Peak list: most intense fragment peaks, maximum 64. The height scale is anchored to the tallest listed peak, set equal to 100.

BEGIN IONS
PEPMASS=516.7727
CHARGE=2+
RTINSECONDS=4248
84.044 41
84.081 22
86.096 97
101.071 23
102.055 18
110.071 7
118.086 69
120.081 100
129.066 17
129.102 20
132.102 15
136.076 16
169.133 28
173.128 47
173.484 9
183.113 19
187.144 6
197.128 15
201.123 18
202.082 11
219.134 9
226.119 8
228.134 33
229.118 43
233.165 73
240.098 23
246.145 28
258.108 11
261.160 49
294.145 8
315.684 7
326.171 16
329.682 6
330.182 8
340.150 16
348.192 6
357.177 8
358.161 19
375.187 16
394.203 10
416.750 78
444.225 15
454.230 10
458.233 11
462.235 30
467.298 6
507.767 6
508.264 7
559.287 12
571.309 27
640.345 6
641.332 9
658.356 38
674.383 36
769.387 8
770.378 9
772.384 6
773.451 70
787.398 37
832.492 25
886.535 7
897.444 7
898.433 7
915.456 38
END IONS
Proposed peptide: FLSNPVEQV
Assignment confidence: firm
Elemental formula: C47H73N11O15; Calculated mass: 1031.5288 Da; Precursor error: +2.0 ppm; Explained intensity: 73%; Cleavages seen: 7 of 8; Measured neutral mass: 1031.531 Da; Order not shown by the fragments: F1-L2
Explained peaks:
| m/z | ion |
|---|---|
| 84.044 | immonium E-H2O |
| 86.096 | immonium L/I |
| 101.071 | immonium Q |
| 102.055 | immonium E |
| 118.086 | y1 |
| 120.081 | immonium F |
| 169.133 | int. PV-CO |
| 173.128 | int. LS-CO |
| 183.113 | int. LS-H2O |
| 197.128 | int. PV |
| 201.123 | int. LS |
| 202.082 | int. SN |
| 228.134 | y2-H2O |
| 229.118 | y2-NH3 |
| 233.165 | a2 |
| 240.098 | int. EQ-H2O |
| 246.145 | y2 |
| 258.108 | int. EQ |
| 261.160 | b2 |
| 326.171 | int. PVE |
| 330.182 | b3-H2O |
| 348.192 | b3 |
| 357.177 | y3-H2O |
| 358.161 | y3-NH3 |
| 375.187 | y3 |
| 444.225 | b4-H2O |
| 454.230 | int. PVEQ |
| 462.235 | b4 |
| 507.767 | precursor-H2O++ |
| 508.264 | precursor-NH3++ |
| 559.287 | b5 |
| 571.309 | y5 |
| 640.345 | b6-H2O |
| 641.332 | b6-NH3 |
| 658.356 | b6 |
| 769.387 | b7-H2O |
| 770.378 | b7-NH3 |
| 772.384 | y7 |
| 787.398 | b7 |
| 897.444 | b8-H2O |
| 898.433 | b8-NH3 |
| 915.456 | b8 |

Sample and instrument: In terms of species, the sample is from Homo sapiens. Experimental condition: run type: fraction series; strain: SK-N-MC expressing HLA-A*02:01; material: cells; health: Ewing sarcoma; treatment: interferon gamma; dose: 100 IU/mL; time: 24 h; extract: HLA class I peptides (bb7.2 immunoprecipitation); fraction: 9. Proteolytic digestion was not part of the sample preparation. Fragment spectra were generated by HCD and measured on Orbitrap Fusion.